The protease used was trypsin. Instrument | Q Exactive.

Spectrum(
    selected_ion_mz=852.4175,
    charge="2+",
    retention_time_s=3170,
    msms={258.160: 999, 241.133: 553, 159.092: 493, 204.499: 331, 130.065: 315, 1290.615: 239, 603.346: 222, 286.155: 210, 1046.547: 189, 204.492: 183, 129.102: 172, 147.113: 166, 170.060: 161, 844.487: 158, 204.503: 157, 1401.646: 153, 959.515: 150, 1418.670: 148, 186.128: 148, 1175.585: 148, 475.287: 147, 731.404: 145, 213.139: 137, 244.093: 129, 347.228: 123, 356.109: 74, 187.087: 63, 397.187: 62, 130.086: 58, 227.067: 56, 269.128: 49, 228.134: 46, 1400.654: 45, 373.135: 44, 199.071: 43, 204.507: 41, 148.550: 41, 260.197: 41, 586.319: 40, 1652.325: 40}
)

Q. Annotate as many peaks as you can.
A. y1-H2O = 129.102 | y1-NH3 = 130.086 | y1 = 147.113 | immonium W = 159.092 | internal VQ = 228.134 | internal QD = 244.093 | a2 = 258.160 | y2 = 260.197 | b2 = 286.155 | y3 = 347.228 | internal QDE = 373.135 | b3-NH3 = 397.187 | y4 = 475.287 | y5-NH3 = 586.319 | y5 = 603.346 | y6 = 731.404 | y7 = 844.487 | y8 = 959.515 | y9 = 1046.547 | y10 = 1175.585 | y11 = 1290.615 | y12-H2O = 1400.654 | y12-NH3 = 1401.646 | y12 = 1418.670

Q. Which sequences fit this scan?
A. {"WVQDESDLQQQSLK": 0.99}

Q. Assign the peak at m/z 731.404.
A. m/z 731.404: y6, the last 6 residues (QQQSLK), charge 1+.

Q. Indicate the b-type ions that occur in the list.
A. b2.

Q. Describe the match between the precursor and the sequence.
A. The computed m/z is 852.4154; the error is therefore +2.5 ppm.

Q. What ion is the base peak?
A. At m/z 258.160 the ion is a2, which denotes the first 2 residues (WV), charge 1+, minus CO.